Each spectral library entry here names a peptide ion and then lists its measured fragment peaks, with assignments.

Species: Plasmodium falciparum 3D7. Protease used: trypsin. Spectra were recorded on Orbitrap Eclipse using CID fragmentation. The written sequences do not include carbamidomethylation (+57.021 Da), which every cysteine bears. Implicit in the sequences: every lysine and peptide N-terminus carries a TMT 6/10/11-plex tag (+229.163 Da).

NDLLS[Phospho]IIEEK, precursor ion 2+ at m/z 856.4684
316.217|27[a1+] 344.213|101[b1+] 376.276|305[y1+] 387.255|31 458.238|28
459.240|999[b2+] 463.312|30 487.308|48[y2-H2O+] 505.318|482[y2+] 544.170|66
544.328|33[a3+] 572.324|367[b3+] 598.336|27 601.850|28 616.351|39[y3-H2O+]
634.361|330[y3+] 657.255|76 657.411|77[a4+] 685.408|506[b4+] 709.408|31
728.919|97 747.444|372[y4+] 749.898|28 754.429|342[b5-H3PO4+] 758.326|29
758.396|76 771.113|30 779.407|28 780.444|39 780.783|38
783.169|40 784.474|37 791.319|30 792.449|46 793.478|170
798.396|29 798.474|769 798.967|908 812.007|30 813.466|58
813.806|28 814.662|29 816.486|321 817.147|54 823.695|89
823.774|43 824.000|57 826.351|30 831.834|32 831.907|48
832.074|37 832.159|79 832.363|59 833.129|27 837.499|51
838.390|60 838.949|46 839.371|57 839.519|91 840.508|109
842.514|44[y5-H2O+] 843.850|32 847.461|116[prec-H2O++] 860.527|83[y5+] 867.515|275[b6-H3PO4+]
867.931|30 885.519|28 890.464|29 899.432|30 907.474|46
919.353|54 929.551|576[y6-H3PO4+] 980.598|220[b7-H3PO4+] 1027.528|103[y6+] 1042.635|455[y7-H3PO4+]
1054.541|58 1055.550|80 1078.578|92[b7+] 1109.640|370[b8-H3PO4+] 1137.711|50
1140.618|29[y7+] 1155.573|48 1155.719|939[y8-H3PO4+] 1168.625|28 1207.618|105[b8+]
1238.683|305[b9-H3PO4+] 1252.732|45 1253.697|108[y8+] 1256.693|127 1270.747|166[y9-H3PO4+]
1273.719|41 1336.660|110[b9+] 1368.721|30[y9+] 1384.786|149 1438.799|30
1441.808|45 1455.825|176 1456.824|279 1458.832|231 1459.834|232
Match confidence: 0.99

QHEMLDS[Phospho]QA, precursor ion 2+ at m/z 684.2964
201.086|11[y2-NH3+] 230.170|12[intact tag] 270.108|44 287.135|68[y3-H3PO4+] 312.668|11
313.114|45 358.228|23[b1+] 376.276|21 378.189|40[b4++] 385.111|14[y3+]
385.135|53 402.162|237[y4-H3PO4+] 426.198|13 434.731|42[b5++] 490.319|17
492.244|320[b6++] 495.288|92[b2+] 500.139|21[y4+] 500.758|85 515.246|91[y5-H3PO4+]
526.755|138[b7-H3PO4++] 535.268|179 571.341|11 576.787|105 578.767|15
581.779|23 582.273|12 584.255|11 590.784|999[b8-H3PO4++] 591.278|99
597.309|14 597.989|16 598.323|12 599.790|52 603.998|12
610.831|25 611.080|17 612.307|12 612.797|16 613.005|16
613.222|37[y5+] 615.617|15 617.789|24 618.675|26 619.008|58
619.040|20 619.338|32 619.378|13 621.312|14 624.330|157[b3+]
624.678|13 625.005|11 626.303|269 626.795|466 639.773|27[b8++]
640.111|19 640.264|15 645.328|22 645.665|58 645.999|33
646.286|43[y6-H3PO4+] 648.779|23 651.329|58 651.364|116 651.697|271
651.997|81 652.031|89 653.382|12 655.567|26 655.810|11
656.275|19 656.612|13 659.570|17 659.819|103 660.067|63
660.109|57 663.306|90 663.641|42 666.330|26 672.532|11
672.786|11 675.292|133[prec-H2O++] 675.785|129[prec-NH3++] 675.842|12 744.263|45[y6+]
748.980|21 749.313|14 755.370|277[b4+] 757.318|11 762.326|16
775.330|18[y7-H3PO4+] 840.461|15[a5+] 868.454|559[b5+] 873.305|21[y7+] 912.384|15[y8-H3PO4+]
912.974|13 983.481|317[b6+] 1000.507|30 1010.364|16[y8+] 1052.502|93[b7-H3PO4+]
Match confidence: 0.99

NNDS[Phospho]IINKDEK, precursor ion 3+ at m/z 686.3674
230.170|137[intact tag] 344.213|58[b1+] 376.275|165[y1+] 458.256|53[b2+] 487.308|66[y2-H2O+]
489.305|75[y4++] 505.318|604[y2+] 537.819|30[y5-NH3++] 538.314|36 546.327|232[y5++]
556.256|61[b3-NH3+] 573.283|623[b3+] 601.334|28 601.667|48 602.335|45[y3-H2O+]
602.869|127[y6++] 603.371|128[y6++ M+1] 620.345|99[y3+] 627.734|66 631.334|27
634.326|42 637.869|62 638.705|53 639.038|69 642.032|44
642.304|207[b4-H3PO4+] 642.364|116 644.377|76 644.711|185 647.336|44
647.705|161 648.036|821 657.842|33 658.093|38 659.411|235[y7++]
659.712|374 659.912|286[y7++ M+1] 660.047|999 661.848|53 662.098|454
662.348|289 666.723|44 666.927|274 667.127|229 667.330|63
670.391|47[b8-H3PO4++] 670.891|54[b8-H3PO4++ M+1] 674.690|103 675.022|233 680.365|31[prec-H2O+++]
693.921|472[y8-H3PO4++] 694.423|514[y8-H3PO4++ M+1] 703.429|36 719.391|104 727.904|413[b9-H3PO4++]
728.405|568[b9-H3PO4++ M+1] 736.910|55 737.410|61 742.913|206[y8++] 743.413|234[y8++ M+1]
751.435|63[y9-H3PO4++] 751.936|88[y9-H3PO4++ M+1] 755.389|92[b5-H3PO4+] 768.383|48[b9-NH3++] 776.892|161[b9++]
777.394|263[b9++ M+1] 791.928|32 792.425|101[b10-H3PO4++] 792.927|134[b10-H3PO4++ M+1] 800.437|38
801.432|97 801.932|104 808.456|73[y10-H3PO4++] 808.957|86[y10-H3PO4++ M+1] 841.417|31[b10++]
841.917|71 856.971|35 857.464|61 857.955|39 865.478|107
865.980|204 868.473|66[b6-H3PO4+] 882.524|30 884.475|27 884.976|34
892.487|93 892.985|246 900.996|148 901.498|702 901.998|998
907.986|28 914.967|46 916.499|31 917.498|35 941.977|38
950.484|58 950.987|90 966.451|43[b6+] 1091.643|29[y5+] 1298.676|28
Match confidence: 0.99

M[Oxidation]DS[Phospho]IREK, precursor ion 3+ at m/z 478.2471
331.213|21[y3++] 376.276|11[y1+] 387.755|139[y4++] 400.584|14 415.248|21
422.266|34[y5-H3PO4++] 423.922|23 424.255|999 429.263|40 439.585|44
451.592|17 456.914|290[prec-CH4SO+++] 469.133|34 472.244|10[prec-H2O+++] 492.232|13[b2+]
505.318|18[y2+] 561.254|54[b3-H3PO4+] 589.315|11 590.819|11
Match confidence: 0.99